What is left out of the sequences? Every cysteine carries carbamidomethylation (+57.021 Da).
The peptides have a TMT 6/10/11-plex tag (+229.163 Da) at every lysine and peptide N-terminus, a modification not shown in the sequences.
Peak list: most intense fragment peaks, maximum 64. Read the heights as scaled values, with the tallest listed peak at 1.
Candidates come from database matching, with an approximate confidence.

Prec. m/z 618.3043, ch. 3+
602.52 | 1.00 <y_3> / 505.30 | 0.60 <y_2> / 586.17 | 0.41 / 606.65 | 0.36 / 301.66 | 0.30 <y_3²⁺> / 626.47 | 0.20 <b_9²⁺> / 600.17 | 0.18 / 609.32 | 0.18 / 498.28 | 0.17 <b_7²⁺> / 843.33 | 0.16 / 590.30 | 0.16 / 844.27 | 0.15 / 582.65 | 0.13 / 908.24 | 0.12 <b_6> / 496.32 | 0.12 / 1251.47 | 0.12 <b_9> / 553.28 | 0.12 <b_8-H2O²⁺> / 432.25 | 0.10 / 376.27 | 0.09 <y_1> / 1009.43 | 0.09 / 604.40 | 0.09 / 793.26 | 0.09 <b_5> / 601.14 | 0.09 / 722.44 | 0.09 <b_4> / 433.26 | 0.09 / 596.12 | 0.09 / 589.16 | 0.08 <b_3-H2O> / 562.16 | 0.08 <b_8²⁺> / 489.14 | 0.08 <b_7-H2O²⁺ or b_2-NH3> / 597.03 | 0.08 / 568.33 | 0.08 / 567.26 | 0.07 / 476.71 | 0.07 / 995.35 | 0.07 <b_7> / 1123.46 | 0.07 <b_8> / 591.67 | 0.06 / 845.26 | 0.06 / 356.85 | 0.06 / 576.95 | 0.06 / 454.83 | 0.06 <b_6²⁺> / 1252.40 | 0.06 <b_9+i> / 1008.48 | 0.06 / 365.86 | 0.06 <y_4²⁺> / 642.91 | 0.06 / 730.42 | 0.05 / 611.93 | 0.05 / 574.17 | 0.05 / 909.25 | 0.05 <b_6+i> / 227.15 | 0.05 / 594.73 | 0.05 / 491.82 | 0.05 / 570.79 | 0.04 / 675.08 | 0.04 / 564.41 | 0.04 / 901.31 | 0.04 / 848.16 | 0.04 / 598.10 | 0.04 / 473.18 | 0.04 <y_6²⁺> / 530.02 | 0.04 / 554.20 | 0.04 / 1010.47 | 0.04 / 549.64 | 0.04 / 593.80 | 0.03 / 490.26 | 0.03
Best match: M[Oxidation]ETDADSQQPEK (prob. 0.99)
Modified residues: oxidation on M1 | Theoretical neutral mass: 1851.8926 Da | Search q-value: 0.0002 | From protein: SWI/SNF related, matrix associated, actin dependent regulator of chromatin, subfamily c, member 1 (SMARCC1, A0A0B8RS94) | Protein positions: 672-683 | Protein's organism: Sus scrofa

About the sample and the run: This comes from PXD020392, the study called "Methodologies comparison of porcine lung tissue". Sample source (organism): Sus scrofa domesticus. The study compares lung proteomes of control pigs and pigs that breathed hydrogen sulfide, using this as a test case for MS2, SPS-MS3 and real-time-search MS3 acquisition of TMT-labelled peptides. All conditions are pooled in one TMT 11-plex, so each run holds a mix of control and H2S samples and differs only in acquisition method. Sample conditions: material: lung tissue; tmt mix: control and hydrogen sulfide inhalation lung samples; fraction: fraction 4. Protein digestion was performed with trypsin. Fragmentation was carried out by CID, with Orbitrap Fusion Lumos as the instrument. MS2 resolution: low (0.5 m/z tolerance).